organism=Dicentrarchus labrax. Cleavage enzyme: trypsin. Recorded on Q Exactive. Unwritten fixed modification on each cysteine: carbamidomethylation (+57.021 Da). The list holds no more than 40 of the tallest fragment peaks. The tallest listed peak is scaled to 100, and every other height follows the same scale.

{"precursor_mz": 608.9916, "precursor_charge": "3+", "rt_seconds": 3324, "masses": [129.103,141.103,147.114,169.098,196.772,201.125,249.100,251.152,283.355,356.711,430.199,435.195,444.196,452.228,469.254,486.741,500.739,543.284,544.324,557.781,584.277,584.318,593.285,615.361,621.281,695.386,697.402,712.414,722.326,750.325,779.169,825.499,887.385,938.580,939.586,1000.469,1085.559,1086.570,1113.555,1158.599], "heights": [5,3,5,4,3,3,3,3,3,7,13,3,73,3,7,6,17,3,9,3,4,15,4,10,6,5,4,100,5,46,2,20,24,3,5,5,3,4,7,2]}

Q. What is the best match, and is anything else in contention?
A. RDYWEHLLPASGRPK (prob. 0.90)

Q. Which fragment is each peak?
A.
- y1, 147.114
- y5, 544.324
- y6, 615.361
- y7, 712.414
- y7(2+), 356.711
- y8, 825.499
- y9, 938.580
- b4, 621.281
- b5, 750.325
- b6, 887.385
- b6(2+), 444.196
- b7, 1000.469
- b7(2+), 500.739
- b8, 1113.555
- y1-H2O, 129.103
- y7-NH3, 695.386
- a4, 593.285
- a5, 722.326
- a8, 1085.559
- PA-CO internal, 141.103
- PA internal, 169.098
- HL internal, 251.152
- PASGR internal, 469.254
- a8 13C, 1086.570

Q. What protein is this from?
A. Hcy-binding domain-containing protein (A0A8C4IDY6), residues 342 to 356.

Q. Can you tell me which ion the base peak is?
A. What appears at m/z 712.414 is y7, namely the last 7 residues (PASGRPK), charge 1+.

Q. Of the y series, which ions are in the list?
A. y1, y5, y6, y7, y8 and y9.

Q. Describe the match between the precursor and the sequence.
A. Expected m/z 608.9883; deviation +5.4 ppm.